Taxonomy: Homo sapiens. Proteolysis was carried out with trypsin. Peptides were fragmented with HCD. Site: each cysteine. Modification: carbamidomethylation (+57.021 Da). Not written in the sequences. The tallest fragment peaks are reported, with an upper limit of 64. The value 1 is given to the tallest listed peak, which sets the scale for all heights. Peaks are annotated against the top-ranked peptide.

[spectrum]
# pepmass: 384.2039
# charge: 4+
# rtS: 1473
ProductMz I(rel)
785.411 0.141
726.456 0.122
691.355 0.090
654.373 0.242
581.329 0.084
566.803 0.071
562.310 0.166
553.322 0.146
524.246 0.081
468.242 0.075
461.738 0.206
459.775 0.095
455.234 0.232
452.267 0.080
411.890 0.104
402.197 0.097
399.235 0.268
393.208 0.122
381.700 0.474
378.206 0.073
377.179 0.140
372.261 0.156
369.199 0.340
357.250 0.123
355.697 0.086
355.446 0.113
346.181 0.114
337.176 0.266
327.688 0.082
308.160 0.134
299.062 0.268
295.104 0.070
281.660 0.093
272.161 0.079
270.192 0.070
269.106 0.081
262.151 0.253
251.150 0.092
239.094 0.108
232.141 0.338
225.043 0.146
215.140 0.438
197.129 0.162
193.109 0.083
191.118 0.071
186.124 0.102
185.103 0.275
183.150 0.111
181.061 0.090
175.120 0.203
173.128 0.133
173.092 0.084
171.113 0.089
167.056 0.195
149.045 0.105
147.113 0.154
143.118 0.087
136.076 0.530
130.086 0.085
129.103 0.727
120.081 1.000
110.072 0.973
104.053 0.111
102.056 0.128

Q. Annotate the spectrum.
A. 110.072 [imm(H)] | 369.199 [y3] | 232.141 [y2] | 185.103 [y3++] | 654.373 [y6] | 461.738 [y8++] | 175.120 [y1] | 553.322 [y5] | 785.411 [y7] | 308.160 [y8+++] | 393.208 [y7++] | 355.446 [y13++++] | 104.053 [imm(M)] | 411.890 [y11+++] | 402.197 [b4] | 355.697 [y13++++ M+1] | 327.688 [y6++] | 378.206 [y10+++] | 566.803 [y10++]

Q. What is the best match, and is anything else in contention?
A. DGKTPLHMTALHGR, probability 99%